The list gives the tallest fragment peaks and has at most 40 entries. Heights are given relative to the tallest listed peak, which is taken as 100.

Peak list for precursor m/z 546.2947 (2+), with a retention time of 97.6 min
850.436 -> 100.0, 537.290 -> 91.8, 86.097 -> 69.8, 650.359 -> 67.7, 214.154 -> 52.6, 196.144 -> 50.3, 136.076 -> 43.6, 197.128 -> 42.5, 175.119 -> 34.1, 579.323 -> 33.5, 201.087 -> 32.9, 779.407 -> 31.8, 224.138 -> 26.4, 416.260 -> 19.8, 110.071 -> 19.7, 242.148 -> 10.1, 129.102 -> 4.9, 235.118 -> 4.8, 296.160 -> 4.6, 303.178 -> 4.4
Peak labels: 175.119 [y1 +R]; 303.178 [y2 +Q]; 416.260 [y3 +L]; 579.323 [y4 +Y]; 650.359 [y5 +A]; 779.407 [y6 +E]; 850.436 [y7 +A]; 242.148 [b2 +QL]; 224.138 [b2-H2O]; 296.160 [b3-NH3]; 214.154 [a2]; 537.290 [precursor-H2O++]; 201.087 [internal AE]; 86.097 [imm L/I]; 136.076 [imm Y]
Shortlist:
- QLAEAYLQR | 0.70
- QIAEAYLQR | 0.25
Observed mass: 1090.575 Da

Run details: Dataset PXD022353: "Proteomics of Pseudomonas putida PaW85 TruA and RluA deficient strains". Organism of origin: Pseudomonas putida KT2440. Experimental condition: strain: PaW85 (KT2440 isogenic); material: whole cells; genotype: truA deletion; medium: M9 glucose + casamino acids; time: mid-log phase. Digestion protease: trypsin. The instrument was LTQ Orbitrap XL.